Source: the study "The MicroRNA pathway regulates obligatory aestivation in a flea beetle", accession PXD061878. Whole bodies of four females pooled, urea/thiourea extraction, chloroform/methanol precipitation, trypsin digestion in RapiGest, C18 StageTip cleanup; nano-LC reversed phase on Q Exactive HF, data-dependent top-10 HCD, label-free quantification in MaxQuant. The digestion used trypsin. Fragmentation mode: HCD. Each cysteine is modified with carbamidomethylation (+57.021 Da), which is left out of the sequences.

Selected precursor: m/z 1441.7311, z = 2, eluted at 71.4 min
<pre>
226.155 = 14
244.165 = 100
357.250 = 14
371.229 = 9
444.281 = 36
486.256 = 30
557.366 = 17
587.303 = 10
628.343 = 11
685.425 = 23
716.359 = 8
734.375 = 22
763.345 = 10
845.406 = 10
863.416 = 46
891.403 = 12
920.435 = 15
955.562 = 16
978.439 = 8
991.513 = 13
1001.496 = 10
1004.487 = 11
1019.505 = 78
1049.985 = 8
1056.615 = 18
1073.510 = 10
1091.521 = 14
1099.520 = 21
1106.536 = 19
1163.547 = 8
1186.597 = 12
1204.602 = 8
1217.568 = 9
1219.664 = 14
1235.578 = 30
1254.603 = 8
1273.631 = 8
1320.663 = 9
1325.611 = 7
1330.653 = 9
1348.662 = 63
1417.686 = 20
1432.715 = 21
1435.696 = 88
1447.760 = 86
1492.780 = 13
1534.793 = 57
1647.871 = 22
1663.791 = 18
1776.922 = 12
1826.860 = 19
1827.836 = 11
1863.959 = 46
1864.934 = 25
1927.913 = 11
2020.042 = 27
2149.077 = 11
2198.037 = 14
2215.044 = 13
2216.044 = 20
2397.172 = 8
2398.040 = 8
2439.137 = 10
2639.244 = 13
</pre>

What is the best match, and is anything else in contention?
KLEDTFEGVSELSPMYTGNVQISIPK
How sure: confident, 99%

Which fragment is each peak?
y2 (244.17), b13 (1435.70), y13 (1447.76), b9 (1019.51), b12 (1348.66), y14 (1534.79), b7 (863.42), y17 (1863.96), y4 (444.28), b11 (1235.58), b4 (486.26), y19 (2020.04), y6 (685.43), y15 (1647.87), b6 (734.38), parent-H2O++ (1432.72), b20++ (1099.52), b13-H2O (1417.69), b16 (1826.86), b10 (1106.54), b15 (1663.79), y5 (557.37), y9 (955.56), b8 (920.44), b20 (2198.04), y2-H2O (226.16), y11 (1219.66), y3 (357.25), a9 (991.51), y16 (1776.92), b17 (1927.91), y20 (2149.08), b5 (587.30), b7-H2O (845.41), b9-H2O (1001.50), a12 (1320.66), b12-H2O (1330.65), b3 (371.23), b11-H2O (1217.57), b23-H2O++ (1254.60), b6-H2O (716.36), b21++ (1163.55), b19++ (1049.99)